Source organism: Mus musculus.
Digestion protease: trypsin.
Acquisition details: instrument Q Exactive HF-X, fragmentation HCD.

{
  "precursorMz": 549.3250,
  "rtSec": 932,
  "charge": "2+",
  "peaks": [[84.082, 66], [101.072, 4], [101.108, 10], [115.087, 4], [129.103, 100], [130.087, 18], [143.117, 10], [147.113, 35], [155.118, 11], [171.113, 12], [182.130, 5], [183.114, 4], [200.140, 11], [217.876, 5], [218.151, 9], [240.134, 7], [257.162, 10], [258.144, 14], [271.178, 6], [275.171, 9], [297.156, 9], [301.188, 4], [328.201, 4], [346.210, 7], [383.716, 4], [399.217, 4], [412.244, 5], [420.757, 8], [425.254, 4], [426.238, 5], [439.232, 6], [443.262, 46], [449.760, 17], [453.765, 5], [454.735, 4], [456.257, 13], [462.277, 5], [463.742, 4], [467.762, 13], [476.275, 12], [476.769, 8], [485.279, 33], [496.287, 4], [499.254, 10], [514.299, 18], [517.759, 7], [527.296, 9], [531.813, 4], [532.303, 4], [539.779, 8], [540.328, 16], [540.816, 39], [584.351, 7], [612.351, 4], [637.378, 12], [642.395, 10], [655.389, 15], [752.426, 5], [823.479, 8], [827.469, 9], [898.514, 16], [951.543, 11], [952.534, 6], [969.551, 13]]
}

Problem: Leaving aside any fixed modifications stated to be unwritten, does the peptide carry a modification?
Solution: No reportable modification.

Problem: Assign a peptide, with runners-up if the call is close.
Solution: KAAGQKAPAQK
Match confidence: 0.99

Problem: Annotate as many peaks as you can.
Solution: 84.082 = immonium K-NH3, 101.072 = immonium Q, 101.108 = a1, 129.103 = y1-H2O, 130.087 = y1-NH3, 147.113 = y1, 182.130 = b2-H2O, 183.114 = b2-NH3, 200.140 = b2, 240.134 = int(APA), 257.162 = y2-H2O, 258.144 = y2-NH3, 271.178 = b3, 275.171 = y2, 297.156 = int(PAQ), 328.201 = b4, 346.210 = y3, 412.244 = b9^2, 425.254 = y4-H2O, 426.238 = y4-NH3, 439.232 = b5-NH3, 443.262 = y4, 449.760 = y9^2, 456.257 = b5, 467.762 = b10-NH3^2, 476.275 = b10^2, 476.769 = y10-NH3^2, 485.279 = y10^2, 514.299 = y5, 540.816 = precursor-NH3^2, 584.351 = b6, 637.378 = b7-H2O, 642.395 = y6, 655.389 = b7, 823.479 = b9, 827.469 = y8, 898.514 = y9, 951.543 = b10, 969.551 = y10

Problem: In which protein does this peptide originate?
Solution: Large ribosomal subunit protein eL14 (Rpl14, Q9CR57), residues 174 to 184; it is shared, with other genes numbering 1.

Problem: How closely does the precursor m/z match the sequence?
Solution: Error +0.1 ppm vs. calculated m/z 549.3249.

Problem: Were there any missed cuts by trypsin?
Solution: The peptide has 2, after K1 and K6.